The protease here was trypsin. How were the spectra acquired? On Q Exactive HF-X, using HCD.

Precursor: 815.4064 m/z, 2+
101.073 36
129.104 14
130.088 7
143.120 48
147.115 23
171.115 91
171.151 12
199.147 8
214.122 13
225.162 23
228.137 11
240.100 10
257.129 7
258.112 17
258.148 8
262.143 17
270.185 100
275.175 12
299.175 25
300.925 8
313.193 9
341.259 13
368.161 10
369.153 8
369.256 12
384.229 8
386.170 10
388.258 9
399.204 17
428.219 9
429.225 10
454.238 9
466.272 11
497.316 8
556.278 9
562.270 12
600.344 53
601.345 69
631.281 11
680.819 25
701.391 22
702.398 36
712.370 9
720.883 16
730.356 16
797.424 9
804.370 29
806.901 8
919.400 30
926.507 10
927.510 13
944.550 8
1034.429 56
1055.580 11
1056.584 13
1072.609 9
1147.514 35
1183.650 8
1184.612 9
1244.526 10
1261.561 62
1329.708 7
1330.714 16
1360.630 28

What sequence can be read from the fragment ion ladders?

At charge 2+, a precursor m/z of 815.4064 gives a neutral mass of 1628.798 Da.

y fragments, read from the C-terminus, starting with one water and one proton (19.018):
y1 147.115: +128.097 = K
y2 262.143: +115.028 = D
y3 399.204: +137.061 = H
y4 562.270: +163.066 = Y
y? 804.370: +242.100 = possibly N + Q (order not shown)
y? 919.400: +115.030 = D
y? 1034.429: +115.029 = D
y? 1147.514: +113.085 = L/I
y? 1261.561: +114.047 = N
y? 1360.630: +99.069 = V
Mass difference, last y ion to MH+: 269.18 = possibly L/I + R (order not shown)

The b-ion series, read from the N-terminus, with a start of 1.007 (one proton):
b2 171.115: +170.108 = possibly A + V, or G + L/I (order not shown)
b3 270.185: +99.070 = V
b4 369.256: +99.071 = V

Combined: [170.108 Da]VVNLDD[242.100 Da]YHDK. These steps give only the mass of each gap. L = Leu or Ile.

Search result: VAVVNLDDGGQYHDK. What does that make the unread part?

170.108 Da is VA, whose residues add up to 170.106.
242.100 Da is GGQ, whose residues add up to 242.102.
Calculated mass 1628.779 Da; observed 1628.798 Da.

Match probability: 99%
Identified fragments: 147.115: y1; 262.143: y2; 399.204: y3; 562.270: y4; 804.370: y7; 919.400: y8; 1034.429: y9; 1147.514: y10; 1261.561: y11; 631.281: y11++; 1360.630: y12; 680.819: y12++; 730.356: y13++; 171.115: b2; 270.185: b3; 369.256: b4; 129.104: y1-H2O; 130.088: y1-NH3; 1244.526: y11-NH3; 466.272: b5-NH3; 143.120: a2; 341.259: a4; 806.901: precursor-NH3++; 171.151: int VV-CO; 199.147: int VV; 214.122: int VN; 228.137: int NL; 313.193: int VVN; 384.229: int AVVN; 101.073: immonium Q